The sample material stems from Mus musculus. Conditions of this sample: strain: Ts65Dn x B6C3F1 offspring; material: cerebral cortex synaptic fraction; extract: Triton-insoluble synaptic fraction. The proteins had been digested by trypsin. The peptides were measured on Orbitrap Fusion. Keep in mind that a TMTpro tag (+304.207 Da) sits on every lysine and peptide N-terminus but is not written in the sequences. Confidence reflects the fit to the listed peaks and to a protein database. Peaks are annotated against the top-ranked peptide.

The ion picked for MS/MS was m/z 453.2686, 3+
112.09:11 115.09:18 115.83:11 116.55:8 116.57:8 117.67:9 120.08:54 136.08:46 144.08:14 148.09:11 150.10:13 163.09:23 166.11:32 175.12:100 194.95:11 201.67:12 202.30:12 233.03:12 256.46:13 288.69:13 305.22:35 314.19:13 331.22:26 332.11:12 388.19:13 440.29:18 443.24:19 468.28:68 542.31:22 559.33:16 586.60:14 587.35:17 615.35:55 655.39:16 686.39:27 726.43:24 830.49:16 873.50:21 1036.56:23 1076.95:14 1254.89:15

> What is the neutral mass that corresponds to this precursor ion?
Applying (m/z − 1.00728) × 3 yields 1356.784 Da.

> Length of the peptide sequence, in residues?
Length: 8 residues.

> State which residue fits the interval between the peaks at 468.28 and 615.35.
Taking the difference yields 147.07, in agreement with phenylalanine (F), residue mass 147.07.

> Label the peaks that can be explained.
175.12 is y(1); 331.22 is y(2); 166.11 is y(2)^2+; 559.33 is y(4); 468.28 is b(1); 615.35 is b(2); 686.39 is b(3); 314.19 is y(2)-17; 443.24 is y(3)-17; 542.31 is y(4)-17; 655.39 is y(5)-17; 726.43 is y(6)-17; 873.50 is y(7)-17; 440.29 is a(1); 587.35 is a(2); 112.09 is Imm-R-17; 120.08 is Imm-F; 136.08 is Imm-Y; 305.22 is tag ion

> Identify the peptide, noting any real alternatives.
YFALVERR, 0.99

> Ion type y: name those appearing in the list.
y1, y2 and y4.

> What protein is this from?
Vacuolar protein sorting-associated protein 51 homolog (Vps51, Q3UVL4), residues 348 to 355.

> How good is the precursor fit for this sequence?
The theoretical m/z is 453.2686, which gives an error of +0.1 ppm.